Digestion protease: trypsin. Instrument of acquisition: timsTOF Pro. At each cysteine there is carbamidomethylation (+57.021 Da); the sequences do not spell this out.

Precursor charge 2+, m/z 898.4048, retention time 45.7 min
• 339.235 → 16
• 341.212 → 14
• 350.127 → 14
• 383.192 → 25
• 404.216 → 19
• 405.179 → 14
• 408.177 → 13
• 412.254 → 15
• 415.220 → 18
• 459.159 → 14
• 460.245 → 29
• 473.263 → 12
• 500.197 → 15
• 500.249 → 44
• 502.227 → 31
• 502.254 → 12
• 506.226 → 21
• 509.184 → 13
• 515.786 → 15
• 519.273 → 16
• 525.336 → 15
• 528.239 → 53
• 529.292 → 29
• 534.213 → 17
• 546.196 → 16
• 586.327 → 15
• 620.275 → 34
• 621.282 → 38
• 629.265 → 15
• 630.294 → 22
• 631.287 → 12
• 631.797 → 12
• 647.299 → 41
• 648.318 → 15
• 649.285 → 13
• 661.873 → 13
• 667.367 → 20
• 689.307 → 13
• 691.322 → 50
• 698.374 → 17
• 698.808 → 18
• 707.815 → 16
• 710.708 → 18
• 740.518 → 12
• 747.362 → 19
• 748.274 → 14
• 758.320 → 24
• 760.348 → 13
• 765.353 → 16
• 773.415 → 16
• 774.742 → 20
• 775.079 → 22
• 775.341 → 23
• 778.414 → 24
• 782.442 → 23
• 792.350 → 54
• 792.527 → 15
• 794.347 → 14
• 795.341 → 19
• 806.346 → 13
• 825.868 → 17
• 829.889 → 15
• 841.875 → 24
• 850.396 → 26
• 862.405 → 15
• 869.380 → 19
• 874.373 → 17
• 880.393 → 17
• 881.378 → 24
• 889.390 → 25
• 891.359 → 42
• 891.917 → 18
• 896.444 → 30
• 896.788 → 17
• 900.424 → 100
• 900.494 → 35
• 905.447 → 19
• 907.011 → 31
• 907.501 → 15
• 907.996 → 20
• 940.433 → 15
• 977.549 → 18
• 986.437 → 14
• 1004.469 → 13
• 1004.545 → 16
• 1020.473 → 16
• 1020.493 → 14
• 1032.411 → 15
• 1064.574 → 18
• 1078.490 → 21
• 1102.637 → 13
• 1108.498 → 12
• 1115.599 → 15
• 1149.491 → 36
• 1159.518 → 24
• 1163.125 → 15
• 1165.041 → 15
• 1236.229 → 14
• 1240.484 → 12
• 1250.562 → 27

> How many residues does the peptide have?
Number of residues: 16.

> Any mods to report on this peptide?
Yes, the peptide carries cyclisation to pyroglutamate on the N-terminus.

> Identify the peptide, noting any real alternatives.
  [Gln->pyro-Glu]-QLGTYTEDITACGQQK: 99%

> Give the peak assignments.
b4 383.192, y4 460.245, y9-NH3++ 502.227, YTED internal 509.184, b5-H2O 528.239, y5 620.275, b6 647.299, y6 691.322, y12-NH3++ 698.808, b7-H2O 758.320, y7-NH3 775.341, y7 792.350, p-H2O++ 889.390, b8 891.359, y8 905.447, b9-H2O 986.437, b9 1004.469, y9 1020.473, b11-NH3 1159.518, y11 1250.562